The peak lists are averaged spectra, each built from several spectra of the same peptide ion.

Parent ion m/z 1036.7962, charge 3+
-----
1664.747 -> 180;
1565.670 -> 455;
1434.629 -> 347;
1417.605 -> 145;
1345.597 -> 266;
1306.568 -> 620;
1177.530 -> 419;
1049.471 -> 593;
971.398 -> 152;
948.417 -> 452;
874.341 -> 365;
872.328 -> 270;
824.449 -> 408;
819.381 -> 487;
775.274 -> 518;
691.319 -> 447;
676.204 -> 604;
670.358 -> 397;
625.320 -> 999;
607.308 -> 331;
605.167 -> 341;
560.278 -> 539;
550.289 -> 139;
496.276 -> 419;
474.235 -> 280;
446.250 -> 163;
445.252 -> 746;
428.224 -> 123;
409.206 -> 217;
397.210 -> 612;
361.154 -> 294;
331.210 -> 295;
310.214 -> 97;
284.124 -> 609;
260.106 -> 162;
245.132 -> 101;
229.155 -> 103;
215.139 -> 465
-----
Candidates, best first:
* IM[Oxidation]TGAPVPEGC[Carbamidomethyl]EAVVM[Oxidation]QEQTEQMDNGVR - 0.70
* IM[Oxidation]TGAPVP[Oxidation]EGC[Carbamidomethyl]EAVVMQEQTEQMDNGVR - 0.05
* IM[Oxidation]TGAP[Oxidation]VPEGC[Carbamidomethyl]EAVVMQEQTEQMDNGVR - 0.05
* IMTGAPVP[Oxidation]EGC[Carbamidomethyl]EAVVM[Oxidation]QEQTEQMDNGVR - 0.05
Source protein: Molybdopterin molybdenumtransferase (moeA, P12281)
Fragment ions for the first candidate:
-----
1664.747 -> 180 none;
1565.670 -> 455 none;
1434.629 -> 347 y12;
1417.605 -> 145 y12-NH3;
1345.597 -> 266 y24²⁺;
1306.568 -> 620 y11;
1177.530 -> 419 y10;
1049.471 -> 593 y9;
971.398 -> 152 none;
948.417 -> 452 y8;
874.341 -> 365 none;
872.328 -> 270 none;
824.449 -> 408 none;
819.381 -> 487 y7;
775.274 -> 518 none;
691.319 -> 447 y6;
676.204 -> 604 none;
670.358 -> 397 none;
625.320 -> 999 none;
607.308 -> 331 none;
605.167 -> 341 none;
560.278 -> 539 y5;
550.289 -> 139 none;
496.276 -> 419 none;
474.235 -> 280 VVM[Oxidation]Q internal;
446.250 -> 163 y4 M+1;
445.252 -> 746 y4;
428.224 -> 123 y4-NH3;
409.206 -> 217 none;
397.210 -> 612 none;
361.154 -> 294 none;
331.210 -> 295 y3;
310.214 -> 97 none;
284.124 -> 609 PEG internal;
260.106 -> 162 none;
245.132 -> 101 none;
229.155 -> 103 none;
215.139 -> 465 none
-----

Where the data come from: Origin (species): Escherichia coli. These are HCD spectra.